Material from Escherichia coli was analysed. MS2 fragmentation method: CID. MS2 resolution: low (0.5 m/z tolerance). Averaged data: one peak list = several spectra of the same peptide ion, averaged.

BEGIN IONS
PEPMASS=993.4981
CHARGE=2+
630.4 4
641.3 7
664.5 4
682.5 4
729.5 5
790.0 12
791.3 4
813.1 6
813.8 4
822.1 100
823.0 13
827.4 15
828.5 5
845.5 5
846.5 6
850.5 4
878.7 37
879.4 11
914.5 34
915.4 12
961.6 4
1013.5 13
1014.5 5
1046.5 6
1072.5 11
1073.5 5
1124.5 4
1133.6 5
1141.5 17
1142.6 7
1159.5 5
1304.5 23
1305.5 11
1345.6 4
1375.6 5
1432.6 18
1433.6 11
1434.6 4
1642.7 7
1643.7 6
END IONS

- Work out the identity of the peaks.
  y5 at 641.3, y8 +SGE at 914.5, y9 +V at 1013.5, y10 +Q at 1141.5, y11 +Y at 1304.5, y12 +A at 1375.6, y13 +G at 1432.6, y15 +PI at 1642.7, y15^2 at 822.1, y16^2 +L at 878.7, b7 at 682.5, b8 +Y at 845.5, b10 +QV at 1072.5, b11 +S at 1159.5, b13 +GE at 1345.6, y10-17 at 1124.5, b7-18 at 664.5, y7 or b8-18 at 827.4, y8+i at 915.4, y9+i at 1014.5, b10+i at 1073.5, y11+i at 1305.5, y13+i at 1433.6, y15+i at 1643.7

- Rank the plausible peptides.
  {"TELPIGAYQVSGEYAM(+15.99)IK": "confident"}

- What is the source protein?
  Delta-aminolevulinic acid dehydratase (hemB, P0ACB2), residues 263 to 280.